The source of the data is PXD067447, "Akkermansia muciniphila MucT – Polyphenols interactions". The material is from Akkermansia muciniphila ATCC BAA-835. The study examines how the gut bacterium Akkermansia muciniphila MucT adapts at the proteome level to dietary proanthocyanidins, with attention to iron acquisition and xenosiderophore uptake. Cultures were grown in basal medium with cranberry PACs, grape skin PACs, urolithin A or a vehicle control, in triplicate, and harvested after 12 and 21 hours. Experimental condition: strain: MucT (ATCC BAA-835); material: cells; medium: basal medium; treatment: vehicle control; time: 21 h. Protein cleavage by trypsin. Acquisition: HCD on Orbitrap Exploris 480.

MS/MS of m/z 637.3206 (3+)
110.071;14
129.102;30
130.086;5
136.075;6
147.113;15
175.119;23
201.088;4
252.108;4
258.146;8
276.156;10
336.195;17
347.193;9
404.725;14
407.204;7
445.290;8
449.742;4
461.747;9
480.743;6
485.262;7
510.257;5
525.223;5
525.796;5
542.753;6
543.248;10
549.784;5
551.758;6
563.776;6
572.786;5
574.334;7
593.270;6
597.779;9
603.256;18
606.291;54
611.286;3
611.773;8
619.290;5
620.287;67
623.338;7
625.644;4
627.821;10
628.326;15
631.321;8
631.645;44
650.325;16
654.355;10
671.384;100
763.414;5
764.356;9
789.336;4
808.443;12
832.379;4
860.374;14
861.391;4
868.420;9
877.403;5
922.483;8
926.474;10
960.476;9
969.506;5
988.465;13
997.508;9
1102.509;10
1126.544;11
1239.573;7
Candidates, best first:
1) AMREDWAKNHPEAAKR (confident)
PTMs: none
Chemical formula: C81H128N28O24S
Share of listed intensity explained: 60%
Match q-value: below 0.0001
Assignments:
110.071;14 (immonium H)
129.102;30 (none)
130.086;5 (none)
136.075;6 (none)
147.113;15 (none)
175.119;23 (y1)
201.088;4 (int. EA)
252.108;4 (int. NH)
258.146;8 (none)
276.156;10 (none)
336.195;17 (y6++)
347.193;9 (none)
404.725;14 (y7++)
407.204;7 (none)
445.290;8 (y4)
449.742;4 (none)
461.747;9 (y8++)
480.743;6 (none)
485.262;7 (none)
510.257;5 (none)
525.223;5 (none)
525.796;5 (y9++)
542.753;6 (b9-H2O++)
543.248;10 (b9-NH3++)
549.784;5 (none)
551.758;6 (b9++)
563.776;6 (none)
572.786;5 (none)
574.334;7 (y5)
593.270;6 (none)
597.779;9 (none)
603.256;18 (b5)
606.291;54 (none)
611.286;3 (b10-H2O++)
611.773;8 (b10-NH3++)
619.290;5 (none)
620.287;67 (b10++)
623.338;7 (none)
625.644;4 (none)
627.821;10 (none)
628.326;15 (none)
631.321;8 (prec-H2O+++)
631.645;44 (prec-NH3+++)
650.325;16 (none)
654.355;10 (y11++)
671.384;100 (y6)
763.414;5 (none)
764.356;9 (none)
789.336;4 (b6)
808.443;12 (y7)
832.379;4 (a7)
860.374;14 (b7)
861.391;4 (none)
868.420;9 (b15++)
877.403;5 (none)
922.483;8 (y8)
926.474;10 (none)
960.476;9 (a8)
969.506;5 (none)
988.465;13 (b8)
997.508;9 (none)
1102.509;10 (b9)
1126.544;11 (none)
1239.573;7 (b10)
Probable second peptide in the scan: RYSKDLYAEK (2+), giving y1 147.113, y2 276.156, y3 347.193, b3 407.204, y4 510.257, y5 623.338, b5 650.325, b6 763.414, b7 926.474, b8 997.508